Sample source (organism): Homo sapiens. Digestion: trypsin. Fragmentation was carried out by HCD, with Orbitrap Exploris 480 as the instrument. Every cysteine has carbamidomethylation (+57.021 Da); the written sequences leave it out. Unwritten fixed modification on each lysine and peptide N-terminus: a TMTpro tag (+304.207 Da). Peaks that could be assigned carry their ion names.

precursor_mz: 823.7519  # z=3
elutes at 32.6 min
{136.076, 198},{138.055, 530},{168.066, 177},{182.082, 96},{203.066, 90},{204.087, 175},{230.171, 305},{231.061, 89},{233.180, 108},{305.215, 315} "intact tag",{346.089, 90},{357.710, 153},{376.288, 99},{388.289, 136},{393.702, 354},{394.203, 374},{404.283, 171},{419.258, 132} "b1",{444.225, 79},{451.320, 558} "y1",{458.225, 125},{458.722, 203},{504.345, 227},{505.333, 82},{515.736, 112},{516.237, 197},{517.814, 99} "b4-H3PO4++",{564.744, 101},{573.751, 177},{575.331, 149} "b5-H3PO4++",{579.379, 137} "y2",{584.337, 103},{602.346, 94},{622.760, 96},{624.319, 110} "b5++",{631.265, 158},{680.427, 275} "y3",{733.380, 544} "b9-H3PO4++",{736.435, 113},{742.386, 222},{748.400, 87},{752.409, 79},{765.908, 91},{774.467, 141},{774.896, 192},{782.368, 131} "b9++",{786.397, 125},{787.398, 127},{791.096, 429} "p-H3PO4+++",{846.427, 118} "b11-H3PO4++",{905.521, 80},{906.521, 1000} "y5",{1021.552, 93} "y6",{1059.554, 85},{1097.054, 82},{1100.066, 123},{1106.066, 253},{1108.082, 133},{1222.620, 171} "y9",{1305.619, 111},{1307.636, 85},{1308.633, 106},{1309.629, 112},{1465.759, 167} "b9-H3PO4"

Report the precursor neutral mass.
First m/z − 1.00728, then × 3: 2468.234 Da.

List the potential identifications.
NKNS[Phospho]DGGSDPETQK (confidence 0.99)

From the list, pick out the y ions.
y1, y2, y3, y5, y6 and y9.

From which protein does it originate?
WW domain-binding protein 4 (WBP4, O75554), residues 255 to 268.

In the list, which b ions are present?
b1, b5 and b9.